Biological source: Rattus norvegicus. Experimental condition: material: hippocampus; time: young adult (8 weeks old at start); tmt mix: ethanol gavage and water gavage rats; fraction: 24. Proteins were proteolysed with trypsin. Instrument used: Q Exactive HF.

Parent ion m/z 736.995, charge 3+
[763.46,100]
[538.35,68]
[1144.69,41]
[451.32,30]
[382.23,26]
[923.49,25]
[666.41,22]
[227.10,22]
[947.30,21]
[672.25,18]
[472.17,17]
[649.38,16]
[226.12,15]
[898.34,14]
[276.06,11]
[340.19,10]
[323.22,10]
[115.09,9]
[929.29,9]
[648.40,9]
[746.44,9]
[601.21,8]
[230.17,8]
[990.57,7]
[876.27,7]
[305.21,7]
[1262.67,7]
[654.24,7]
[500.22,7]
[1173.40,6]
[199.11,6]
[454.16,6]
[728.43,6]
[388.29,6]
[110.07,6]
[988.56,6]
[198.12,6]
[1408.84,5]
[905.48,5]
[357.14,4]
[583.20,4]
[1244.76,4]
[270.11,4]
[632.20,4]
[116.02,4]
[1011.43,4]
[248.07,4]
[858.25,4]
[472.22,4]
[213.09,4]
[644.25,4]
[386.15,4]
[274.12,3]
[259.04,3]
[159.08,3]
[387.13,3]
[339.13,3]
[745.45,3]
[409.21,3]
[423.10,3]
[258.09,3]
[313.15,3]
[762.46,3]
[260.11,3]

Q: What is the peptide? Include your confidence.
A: DC[Carbamidomethyl]PDGSDEAPEIC[Carbamidomethyl]PQSK[TMTpro] [99%]

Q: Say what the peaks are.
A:
763.46: y4+
538.35: y2+
451.32: y1+
382.23: y4++
923.49: y5+
666.41: y3+
227.10: internal PE
947.30: b9+
472.17: internal PDGSD
649.38: y3-NH3+
226.12: internal PQ
276.06: b2+
340.19: internal PEI
929.29: b9-H2O+
648.40: y3-H2O+
746.44: y4-NH3+
601.21: internal PDGSDE
876.27: b8+
305.21: tag ion
1262.67: y8+
500.22: internal PEIC[Carbamidomethyl]
1173.40: b11+
199.11: internal PE-CO
198.12: internal PQ-CO
905.48: y5-H2O+
357.14: internal PDGS
270.11: internal PDG
632.20: b6+
248.07: a2+
858.25: b8-H2O+
213.09: internal PD
386.15: internal C[Carbamidomethyl]PQ
274.12: internal IC[Carbamidomethyl]
745.45: y4-H2O+
258.09: internal C[Carbamidomethyl]P
313.15: internal PQS

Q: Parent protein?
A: Prolow-density lipoprotein receptor-related protein 1 (Lrp1, G3V928), residues 53 to 69.

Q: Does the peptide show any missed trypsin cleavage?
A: There are none.